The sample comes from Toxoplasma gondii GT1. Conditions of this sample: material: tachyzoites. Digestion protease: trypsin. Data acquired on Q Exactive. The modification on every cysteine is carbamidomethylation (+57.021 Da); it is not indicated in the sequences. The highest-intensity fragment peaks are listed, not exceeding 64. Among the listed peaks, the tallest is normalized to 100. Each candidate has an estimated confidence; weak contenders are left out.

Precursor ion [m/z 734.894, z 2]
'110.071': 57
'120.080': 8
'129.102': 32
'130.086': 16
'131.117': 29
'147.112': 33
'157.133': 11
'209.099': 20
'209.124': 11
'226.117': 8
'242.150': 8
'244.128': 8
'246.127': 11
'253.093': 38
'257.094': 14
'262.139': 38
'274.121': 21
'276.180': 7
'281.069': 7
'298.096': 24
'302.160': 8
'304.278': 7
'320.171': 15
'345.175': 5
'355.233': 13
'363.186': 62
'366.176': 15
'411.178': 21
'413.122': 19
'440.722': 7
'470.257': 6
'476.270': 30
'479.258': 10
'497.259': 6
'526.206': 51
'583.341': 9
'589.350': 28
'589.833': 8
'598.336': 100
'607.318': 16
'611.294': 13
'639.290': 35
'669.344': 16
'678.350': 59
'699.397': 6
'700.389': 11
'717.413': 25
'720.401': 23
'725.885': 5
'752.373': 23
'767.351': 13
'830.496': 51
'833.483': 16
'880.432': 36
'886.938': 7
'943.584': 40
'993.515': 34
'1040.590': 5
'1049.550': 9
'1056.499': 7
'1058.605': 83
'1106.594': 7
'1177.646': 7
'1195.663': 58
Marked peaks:
m/z 147.11: y1
m/z 262.14: y2
m/z 363.19: y3
m/z 476.27: y4
m/z 589.35: y5
m/z 717.41: y6
m/z 830.50: y7
m/z 943.58: y8
m/z 1058.61: y9
m/z 1195.66: y10
m/z 598.34: y10(2+)
m/z 678.35: y11(2+)
m/z 274.12: b2
m/z 411.18: b3
m/z 526.21: b4
m/z 639.29: b5
m/z 752.37: b6
m/z 880.43: b7
m/z 440.72: b7(2+)
m/z 993.52: b8
m/z 497.26: b8(2+)
m/z 1106.59: b9
m/z 129.10: y1-18
m/z 130.09: y1-17
m/z 244.13: y2-18
m/z 345.18: y3-18
m/z 699.40: y6-18
m/z 700.39: y6-17
m/z 1040.59: y9-18
m/z 1177.65: y10-18
m/z 669.34: y11-18(2+)
m/z 246.13: a2
m/z 611.29: a5
m/z 725.89: precursor-18(2+)
m/z 242.15: internal LQ
m/z 253.09: internal HD
m/z 298.10: internal CH
m/z 355.23: internal ILQ
m/z 366.18: internal HDI
m/z 413.12: internal CHD
m/z 470.26: internal DILQ
m/z 479.26: internal HDIL
m/z 110.07: immonium H
First choice: ICHDILQLLTDK - 99%
Molecular formula: C64H109N17O20S; Calculated monoisotopic mass: 1467.7756 Da; Cleavages seen: 11 of 11; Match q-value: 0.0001; Protein: 14-3-3 protein (TGGT1_263090, A0A125YLJ3); Measured neutral mass: 1467.773 Da; Order taken from the database: none